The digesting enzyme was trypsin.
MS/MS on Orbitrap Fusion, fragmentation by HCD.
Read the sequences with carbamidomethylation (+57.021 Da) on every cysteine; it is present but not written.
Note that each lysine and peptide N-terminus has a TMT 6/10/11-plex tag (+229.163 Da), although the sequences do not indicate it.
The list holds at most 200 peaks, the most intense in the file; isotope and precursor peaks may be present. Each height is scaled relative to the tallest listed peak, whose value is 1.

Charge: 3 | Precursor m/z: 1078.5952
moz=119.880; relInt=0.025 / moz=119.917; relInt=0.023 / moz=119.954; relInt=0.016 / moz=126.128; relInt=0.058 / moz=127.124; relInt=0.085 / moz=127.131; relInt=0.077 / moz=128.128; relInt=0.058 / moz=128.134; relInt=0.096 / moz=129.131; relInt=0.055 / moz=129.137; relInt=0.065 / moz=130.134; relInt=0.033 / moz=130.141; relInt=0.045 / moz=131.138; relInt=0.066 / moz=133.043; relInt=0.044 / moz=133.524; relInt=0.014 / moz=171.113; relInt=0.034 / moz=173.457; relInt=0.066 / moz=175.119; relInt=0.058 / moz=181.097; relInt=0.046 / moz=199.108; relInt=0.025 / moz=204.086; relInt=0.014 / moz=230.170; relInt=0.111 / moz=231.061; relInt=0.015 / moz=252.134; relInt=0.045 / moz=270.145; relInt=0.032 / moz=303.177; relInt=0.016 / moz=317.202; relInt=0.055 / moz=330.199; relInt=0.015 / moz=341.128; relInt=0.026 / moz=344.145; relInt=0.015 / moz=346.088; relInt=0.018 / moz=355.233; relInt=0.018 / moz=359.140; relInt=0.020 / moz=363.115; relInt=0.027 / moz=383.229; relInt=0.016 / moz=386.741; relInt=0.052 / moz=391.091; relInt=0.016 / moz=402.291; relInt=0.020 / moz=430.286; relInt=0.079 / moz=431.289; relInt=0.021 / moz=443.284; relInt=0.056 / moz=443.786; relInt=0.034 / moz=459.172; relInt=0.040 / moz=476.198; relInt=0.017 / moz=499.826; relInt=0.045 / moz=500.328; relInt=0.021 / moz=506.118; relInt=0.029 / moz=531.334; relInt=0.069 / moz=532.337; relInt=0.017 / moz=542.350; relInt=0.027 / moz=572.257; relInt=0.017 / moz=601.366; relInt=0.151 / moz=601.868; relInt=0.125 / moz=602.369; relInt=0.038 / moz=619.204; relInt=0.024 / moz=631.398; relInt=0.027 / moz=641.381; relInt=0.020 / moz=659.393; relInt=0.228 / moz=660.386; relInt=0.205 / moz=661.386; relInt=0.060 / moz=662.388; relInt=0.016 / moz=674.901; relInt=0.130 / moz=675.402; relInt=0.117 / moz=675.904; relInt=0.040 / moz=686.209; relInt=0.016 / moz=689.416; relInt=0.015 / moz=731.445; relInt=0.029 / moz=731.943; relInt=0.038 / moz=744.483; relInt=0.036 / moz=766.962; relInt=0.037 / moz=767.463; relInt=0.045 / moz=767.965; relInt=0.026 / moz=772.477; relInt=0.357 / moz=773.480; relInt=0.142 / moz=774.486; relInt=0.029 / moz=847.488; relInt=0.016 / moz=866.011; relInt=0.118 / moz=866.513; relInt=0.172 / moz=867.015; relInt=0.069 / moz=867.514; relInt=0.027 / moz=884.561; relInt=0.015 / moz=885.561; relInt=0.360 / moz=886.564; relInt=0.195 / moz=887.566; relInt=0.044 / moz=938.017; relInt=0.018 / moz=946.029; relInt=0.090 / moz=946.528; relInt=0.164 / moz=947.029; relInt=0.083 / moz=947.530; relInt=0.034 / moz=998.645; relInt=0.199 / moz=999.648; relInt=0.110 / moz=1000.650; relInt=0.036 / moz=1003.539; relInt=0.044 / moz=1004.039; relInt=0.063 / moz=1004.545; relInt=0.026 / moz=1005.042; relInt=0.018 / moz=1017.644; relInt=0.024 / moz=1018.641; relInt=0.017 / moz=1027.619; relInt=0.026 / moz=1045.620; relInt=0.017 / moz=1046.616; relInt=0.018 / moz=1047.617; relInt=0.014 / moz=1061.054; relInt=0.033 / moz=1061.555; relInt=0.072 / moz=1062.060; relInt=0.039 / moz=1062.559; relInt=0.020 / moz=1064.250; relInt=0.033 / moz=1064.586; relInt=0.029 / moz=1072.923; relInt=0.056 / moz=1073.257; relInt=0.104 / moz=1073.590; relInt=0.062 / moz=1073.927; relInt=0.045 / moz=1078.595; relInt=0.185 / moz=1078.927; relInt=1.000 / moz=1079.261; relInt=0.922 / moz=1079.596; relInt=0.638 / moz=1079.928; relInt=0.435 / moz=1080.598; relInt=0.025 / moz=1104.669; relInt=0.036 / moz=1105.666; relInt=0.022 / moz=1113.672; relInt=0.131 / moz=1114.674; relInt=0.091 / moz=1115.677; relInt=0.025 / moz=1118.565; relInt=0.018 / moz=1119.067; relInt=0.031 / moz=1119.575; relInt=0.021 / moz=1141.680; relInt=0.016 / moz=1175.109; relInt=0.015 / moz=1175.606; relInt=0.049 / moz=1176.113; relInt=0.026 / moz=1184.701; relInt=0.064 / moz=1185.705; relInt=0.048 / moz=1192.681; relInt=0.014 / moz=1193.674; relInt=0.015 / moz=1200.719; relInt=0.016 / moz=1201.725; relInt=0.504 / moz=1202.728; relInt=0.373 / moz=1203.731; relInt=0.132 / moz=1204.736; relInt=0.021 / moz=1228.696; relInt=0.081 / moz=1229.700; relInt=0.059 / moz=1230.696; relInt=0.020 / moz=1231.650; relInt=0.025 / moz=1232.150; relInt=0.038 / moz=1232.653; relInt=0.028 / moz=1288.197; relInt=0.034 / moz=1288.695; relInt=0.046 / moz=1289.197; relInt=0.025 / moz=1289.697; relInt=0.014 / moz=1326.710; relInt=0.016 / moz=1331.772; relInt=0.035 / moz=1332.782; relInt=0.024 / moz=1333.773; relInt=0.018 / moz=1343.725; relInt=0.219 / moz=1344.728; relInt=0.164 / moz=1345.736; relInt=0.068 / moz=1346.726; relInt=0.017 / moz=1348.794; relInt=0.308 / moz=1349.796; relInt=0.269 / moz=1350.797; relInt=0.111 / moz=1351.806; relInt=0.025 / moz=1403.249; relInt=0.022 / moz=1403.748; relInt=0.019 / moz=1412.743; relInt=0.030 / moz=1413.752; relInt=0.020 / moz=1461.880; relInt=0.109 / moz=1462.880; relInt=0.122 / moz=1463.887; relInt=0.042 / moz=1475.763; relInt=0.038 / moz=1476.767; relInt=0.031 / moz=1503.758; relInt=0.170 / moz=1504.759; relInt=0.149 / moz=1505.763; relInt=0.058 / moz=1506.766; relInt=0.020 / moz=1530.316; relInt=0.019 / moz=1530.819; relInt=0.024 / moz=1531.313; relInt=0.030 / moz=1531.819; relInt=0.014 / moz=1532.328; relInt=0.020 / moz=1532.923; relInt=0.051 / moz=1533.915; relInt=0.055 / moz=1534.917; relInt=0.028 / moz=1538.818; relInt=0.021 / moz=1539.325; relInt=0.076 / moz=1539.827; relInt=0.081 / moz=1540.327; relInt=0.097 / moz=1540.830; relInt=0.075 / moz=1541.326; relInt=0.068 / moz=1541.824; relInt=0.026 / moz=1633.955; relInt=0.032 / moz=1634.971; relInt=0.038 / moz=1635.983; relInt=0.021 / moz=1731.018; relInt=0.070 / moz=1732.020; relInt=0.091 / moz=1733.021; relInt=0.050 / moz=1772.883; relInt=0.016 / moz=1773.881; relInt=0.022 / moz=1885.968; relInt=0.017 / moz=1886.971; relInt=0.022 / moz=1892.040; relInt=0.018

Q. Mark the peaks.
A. y1 175.12; y2 303.18; y5 660.39; y6 1017.64; y7 1104.67; y8 1201.73; y8^2 601.37; y9 1348.79; y9^2 674.90; y10 1461.88; y10^2 731.45; y11 1532.92; y11^2 766.96; y12 1633.96; y13 1731.02; y13^2 866.01; y14^2 946.03; y15^2 1003.54; y16^2 1061.05; y17^2 1118.57; y18^2 1175.11; y19^2 1231.65; y20^2 1288.20; b1 317.20; b2 430.29; b3 531.33; b4 659.39; b5 772.48; b6 885.56; b7 998.65; b8 1113.67; b9 1228.70; b10 1343.73; b11 1503.76; b14 1772.88; b15 1885.97; b23^2 1530.32; y8-NH3 1184.70; y9-NH3 1331.77; b4-H2O 641.38; b10-NH3 1326.71; a2 402.29; a4 631.40; a5 744.48; a11 1475.76; p-NH3^3 1072.92; p^3 1078.60; int PT-CO 171.11; int PT-H2O 181.10; int PT 199.11; int DD 231.06; int PTA-H2O 252.13; int PTA 270.15; int CPT-H2O 341.13; int LDD 344.15; int DDD 346.09; int QLL 355.23; int CPT 359.14; int PTAI 383.23; int DDC 391.09; int LDDD 459.17; int DDDC 506.12; int PSK 542.35; int FPSK 689.42; imm(C(cam)) 133.04; cleaved tag 230.17; reporter 126.13; reporter 127.12; reporter 127.13; reporter 128.13; reporter 128.13; reporter 129.13; reporter 129.14; reporter 130.13; reporter 130.14; reporter 131.14; b2 13C 431.29; b3 13C 532.34; y8^2 13C 601.87; y8^2 13C2 602.37; y5 13C 661.39; y5 13C2 662.39; y9^2 13C 675.40; y9^2 13C2 675.90; y10^2 13C 731.94; y11^2 13C 767.46; y11^2 13C2 767.97; b5 13C 773.48; b5 13C2 774.49; y13^2 13C 866.51; y13^2 13C2 867.02; y13^2 13C3 867.51; b6 13C 886.56; b6 13C2 887.57; y14^2 13C 946.53; y14^2 13C2 947.03; y14^2 13C3 947.53; b7 13C 999.65; b7 13C2 1000.65; y15^2 13C 1004.04; y15^2 13C2 1004.55; y15^2 13C3 1005.04; y6 13C 1018.64; y16^2 13C 1061.56; y16^2 13C2 1062.06; y16^2 13C3 1062.56; p-NH3^3 13C 1073.26; p-NH3^3 13C2 1073.59; p-NH3^3 13C3 1073.93; y7 13C 1105.67; b8 13C 1114.67; b8 13C2 1115.68; y17^2 13C 1119.07; y17^2 13C2 1119.58; y8-NH3 13C 1185.71; y8 13C 1202.73; y8 13C2 1203.73; y8 13C3 1204.74; b9 13C 1229.70; b9 13C2 1230.70; y19^2 13C 1232.15; y19^2 13C2 1232.65; y20^2 13C 1288.70; y20^2 13C2 1289.20; y20^2 13C3 1289.70; y9-NH3 13C 1332.78; b10 13C 1344.73; b10 13C2 1345.74; y9 13C 1349.80; y9 13C2 1350.80; y9 13C3 1351.81; y10 13C 1462.88; y10 13C2 1463.89; a11 13C 1476.77; b11 13C 1504.76; b11 13C2 1505.76; b11 13C3 1506.77; b23^2 13C 1530.82; b23^2 13C2 1531.31; b23^2 13C3 1531.82; y11 13C 1533.92; y11 13C2 1534.92; y12 13C 1634.97; y12 13C2 1635.98; y13 13C 1732.02; y13 13C2 1733.02; b14 13C 1773.88; b15 13C 1886.97

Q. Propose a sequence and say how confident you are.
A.
1. SLTQLLLDDDCPTAIFPSKPFLQR: very strong, 99%

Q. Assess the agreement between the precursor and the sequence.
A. theoretical_mz=1078.5930; error=+2.0 ppm.

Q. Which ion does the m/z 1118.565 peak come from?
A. The peak at m/z 1118.565 is y17^2: the last 17 residues (DDDCPTAIFPSKPFLQR), charge 2+.